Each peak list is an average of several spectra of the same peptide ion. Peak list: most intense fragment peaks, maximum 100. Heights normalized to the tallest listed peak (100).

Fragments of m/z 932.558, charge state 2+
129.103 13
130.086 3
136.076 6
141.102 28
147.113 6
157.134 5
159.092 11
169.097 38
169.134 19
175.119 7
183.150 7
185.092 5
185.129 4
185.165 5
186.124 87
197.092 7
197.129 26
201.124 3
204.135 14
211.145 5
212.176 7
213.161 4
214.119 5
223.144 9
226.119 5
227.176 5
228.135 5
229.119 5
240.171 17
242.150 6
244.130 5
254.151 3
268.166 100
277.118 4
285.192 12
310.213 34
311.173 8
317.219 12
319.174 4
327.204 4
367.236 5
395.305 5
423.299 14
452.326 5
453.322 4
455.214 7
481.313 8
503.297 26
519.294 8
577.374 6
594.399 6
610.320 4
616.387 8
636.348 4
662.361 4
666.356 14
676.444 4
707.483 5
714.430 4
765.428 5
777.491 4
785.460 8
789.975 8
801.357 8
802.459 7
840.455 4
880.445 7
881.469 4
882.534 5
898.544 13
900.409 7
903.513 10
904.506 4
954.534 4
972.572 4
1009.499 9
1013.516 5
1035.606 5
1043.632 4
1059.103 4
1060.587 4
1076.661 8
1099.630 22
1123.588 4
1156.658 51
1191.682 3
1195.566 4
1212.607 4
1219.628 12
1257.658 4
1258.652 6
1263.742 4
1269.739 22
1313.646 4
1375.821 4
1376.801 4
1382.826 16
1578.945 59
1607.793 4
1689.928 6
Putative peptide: VK[Carboxymethyl]PVLLGPVTWLWLGK
Posterior probability: 99%
Alternative assignments: nothing close
Formula: C93H146N20O20
Intensity explained: 51%
Bond coverage: 12 of 15
From protein: 5-methyltetrahydropteroyltriglutamate--homocysteine methyltransferase (metE, P25665)
Organism: Escherichia coli
Marked peaks: b2-H2O+ at 268.166, y2-H2O+ at 186.124, y14+ at 1578.945, y10+ at 1156.658, int PVL at 310.213, y4+ at 503.297, y9+ at 1099.630, y11+ at 1269.739, y12+ at 1382.826, y2+ at 204.135, int PVLL at 423.299, y1-H2O+ at 129.103, y3+ at 317.219, imm. W at 159.092, y7+ at 903.513, y14++ at 789.975, b9++ at 481.313, y5+ at 616.387, y6+ at 802.459, y1+ at 147.113, b5-H2O+ at 577.374, int LGPV at 367.236, y7+ 13C at 904.506, y1-NH3+ at 130.086, int GPV at 254.151

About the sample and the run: Sample organism: Escherichia coli. These are HCD spectra.